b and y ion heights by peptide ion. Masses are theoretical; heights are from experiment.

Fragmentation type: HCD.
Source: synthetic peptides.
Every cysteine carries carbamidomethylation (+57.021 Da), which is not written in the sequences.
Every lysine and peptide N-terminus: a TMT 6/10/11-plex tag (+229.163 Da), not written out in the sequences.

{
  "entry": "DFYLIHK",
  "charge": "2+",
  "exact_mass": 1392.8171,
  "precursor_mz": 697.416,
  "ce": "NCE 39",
  "peakList": [[345.197, 66, "b1"], [376.276, 88, "y1"], [492.266, 45, "b2"], [513.335, 100, "y2"], [525.321, 2, "y6(2+)"], [626.419, 33, "y3"], [655.329, 77, "b3"], [739.503, 17, "y4"], [768.413, 82, "b4"], [881.497, 36, "b5"], [902.566, 8, "y5"], [1018.556, 6, "b6"], [1049.635, 9, "y6"]]
}

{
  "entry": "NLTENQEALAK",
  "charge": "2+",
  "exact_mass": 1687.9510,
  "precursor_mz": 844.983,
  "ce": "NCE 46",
  "peakList": [[344.213, 100, "b1"], [376.276, 27, "y1"], [447.313, 21, "y2"], [457.297, 34, "b2"], [558.345, 18, "b3"], [560.397, 7, "y3"], [631.434, 7, "y4"], [687.387, 13, "b4"], [760.477, 2, "y5"], [801.430, 10, "b5"], [929.489, 5, "b6"], [1058.532, 4, "b7"], [1129.569, 1, "b8"]]
}

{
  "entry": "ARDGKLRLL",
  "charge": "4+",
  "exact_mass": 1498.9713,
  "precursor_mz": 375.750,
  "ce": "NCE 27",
  "peakList": [[132.102, 26, "y1"], [229.158, 30, "b2(2+)"], [245.186, 18, "y2"], [286.671, 56, "b3(2+)"], [301.207, 12, "b1"], [329.543, 30, "b5(3+)"], [367.238, 49, "b6(3+)"], [401.287, 16, "y3"], [419.271, 19, "b7(3+)"], [436.318, 14, "y5(2+)"], [456.966, 9, "b8(3+)"], [464.829, 100, "y6(2+)"], [514.371, 33, "y4"], [522.342, 40, "y7(2+)"]]
}

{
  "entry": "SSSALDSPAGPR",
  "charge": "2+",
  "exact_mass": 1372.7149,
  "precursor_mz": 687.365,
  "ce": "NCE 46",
  "peakList": [[175.119, 15, "y1"], [272.172, 9, "y2"], [317.202, 18, "b1"], [329.193, 10, "y3"], [400.230, 4, "y4"], [404.234, 13, "b2"], [491.266, 27, "b3"], [497.283, 20, "y5"], [562.303, 48, "b4"], [584.315, 100, "y6"], [675.387, 15, "b5"], [699.342, 5, "y7"], [790.414, 50, "b6"], [812.426, 2, "y8"], [877.446, 14, "b7"], [883.463, 3, "y9"], [970.495, 3, "y10"], [974.499, 1, "b8"], [1045.536, 1, "b9"], [1057.527, 3, "y11"]]
}

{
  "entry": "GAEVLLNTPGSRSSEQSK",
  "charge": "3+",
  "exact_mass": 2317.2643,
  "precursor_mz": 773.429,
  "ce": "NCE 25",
  "peakList": [[287.192, 10, "b1"], [358.229, 18, "b2"], [376.276, 30, "y1"], [463.308, 12, "y2"], [487.271, 48, "b3"], [586.340, 30, "b4"], [591.366, 58, "y3"], [646.344, 60, "y10(2+)"], [696.868, 32, "y11(2+)"], [699.424, 38, "b5"], [712.907, 35, "b12(2+)"], [756.423, 15, "b13(2+)"], [810.431, 38, "y13(2+)"], [812.508, 25, "b6"], [864.460, 100, "b15(2+)"], [866.973, 40, "y14(2+)"], [894.473, 25, "y6"], [916.507, 48, "y15(2+)"], [926.551, 25, "b7"], [928.489, 12, "b16(2+)"], [972.005, 18, "b17(2+)"], [981.029, 62, "y16(2+)"], [1016.547, 15, "y17(2+)"], [1027.599, 38, "b8"]]
}

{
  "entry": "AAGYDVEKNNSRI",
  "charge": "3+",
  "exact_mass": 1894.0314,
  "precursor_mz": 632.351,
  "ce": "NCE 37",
  "peakList": [[301.207, 35, "b1"], [372.244, 21, "b2"], [429.266, 15, "b3"], [480.793, 54, "y6(2+)"], [545.314, 2, "y7(2+)"], [592.329, 14, "b4"], [594.849, 100, "y8(2+)"], [652.362, 5, "y9(2+)"], [707.356, 93, "b5"], [733.894, 4, "y10(2+)"], [762.404, 16, "y11(2+)"], [797.923, 21, "y12(2+)"], [804.425, 2, "b11(2+)"], [806.425, 20, "b6"], [935.467, 19, "b7"], [960.579, 4, "y6"], [1089.621, 2, "y7"], [1188.690, 2, "y8"]]
}

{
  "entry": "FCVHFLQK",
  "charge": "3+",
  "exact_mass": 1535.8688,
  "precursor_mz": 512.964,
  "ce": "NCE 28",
  "peakList": [[252.671, 3, "y2(2+)"], [309.213, 3, "y3(2+)"], [376.276, 19, "y1"], [382.747, 5, "y4(2+)"], [387.202, 100, "b4(2+)"], [451.276, 7, "y5(2+)"], [460.736, 60, "b5(2+)"], [504.334, 56, "y2"], [517.278, 29, "b6(2+)"], [537.269, 6, "b2"], [581.307, 10, "b7(2+)"], [617.418, 44, "y3"], [636.338, 22, "b3"], [764.487, 22, "y4"], [773.397, 14, "b4"]]
}

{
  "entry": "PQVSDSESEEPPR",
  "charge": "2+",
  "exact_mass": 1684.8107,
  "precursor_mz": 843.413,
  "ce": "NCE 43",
  "peakList": [[175.119, 39, "y1"], [272.172, 10, "y2"], [369.224, 100, "y3"], [455.282, 36, "b2"], [498.267, 13, "y4"], [554.350, 14, "b3"], [627.310, 2, "y5"], [641.382, 6, "b4"], [714.342, 10, "y6"], [756.409, 19, "b5"], [930.416, 19, "y8"], [972.484, 7, "b7"], [1059.516, 4, "b8"], [1132.475, 4, "y10"], [1188.558, 5, "b9"], [1231.544, 1, "y11"], [1317.601, 3, "b10"], [1511.706, 2, "b12"]]
}